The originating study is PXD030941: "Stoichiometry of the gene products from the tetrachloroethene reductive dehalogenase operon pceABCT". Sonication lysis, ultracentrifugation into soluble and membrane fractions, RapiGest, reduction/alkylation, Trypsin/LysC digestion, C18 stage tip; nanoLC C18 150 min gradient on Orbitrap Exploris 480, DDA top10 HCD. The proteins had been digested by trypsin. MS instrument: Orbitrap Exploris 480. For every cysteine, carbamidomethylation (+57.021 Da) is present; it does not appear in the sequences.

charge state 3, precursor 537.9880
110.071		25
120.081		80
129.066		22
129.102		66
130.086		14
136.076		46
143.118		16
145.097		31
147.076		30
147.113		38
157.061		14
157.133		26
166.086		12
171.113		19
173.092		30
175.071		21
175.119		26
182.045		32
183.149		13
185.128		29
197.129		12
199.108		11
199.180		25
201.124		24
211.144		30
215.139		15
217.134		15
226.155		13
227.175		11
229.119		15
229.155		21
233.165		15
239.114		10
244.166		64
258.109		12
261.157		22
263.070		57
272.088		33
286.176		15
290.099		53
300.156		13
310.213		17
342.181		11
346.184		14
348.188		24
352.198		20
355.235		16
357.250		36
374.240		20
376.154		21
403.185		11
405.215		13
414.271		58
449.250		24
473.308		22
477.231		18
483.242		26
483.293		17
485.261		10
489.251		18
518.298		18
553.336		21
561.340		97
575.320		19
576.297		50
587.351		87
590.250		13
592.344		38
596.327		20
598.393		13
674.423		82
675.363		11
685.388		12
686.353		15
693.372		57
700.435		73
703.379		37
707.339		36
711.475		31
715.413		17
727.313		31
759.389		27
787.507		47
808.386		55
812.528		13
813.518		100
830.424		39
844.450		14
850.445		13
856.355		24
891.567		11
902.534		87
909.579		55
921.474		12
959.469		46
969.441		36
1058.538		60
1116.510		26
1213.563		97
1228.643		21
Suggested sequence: KFELGQPTLQLLPK - 99%
Formula: C76H126N18O20; Calculated monoisotopic mass: 1610.9396 Da; Precursor mass error: +1.6 ppm; Bonds covered: 10 of 13; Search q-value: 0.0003
Fragment matches: immonium F 120.081 | y1-H2O 129.102 | y1-NH3 130.086 | y1 147.113 | y2-H2O 226.155 | y2 244.166 | y3 357.250 | b3 405.215 | b4 518.298 | b5 575.320 | y5 598.393 | b6-NH3 686.353 | b6 703.379 | y6 711.475 | y7 812.528 | y8-H2O 891.567 | y8 909.579
Another precursor seems to contribute: HTIPPFITMVESGGK/3 at m/z 538.62, with b2 239.114 | y3 261.157 | y4 348.188 | b3 352.198 | b4 449.250 | y5 477.231 | y6 576.297 | b6 693.372 | y7 707.339 | y8 808.386 | y9 921.474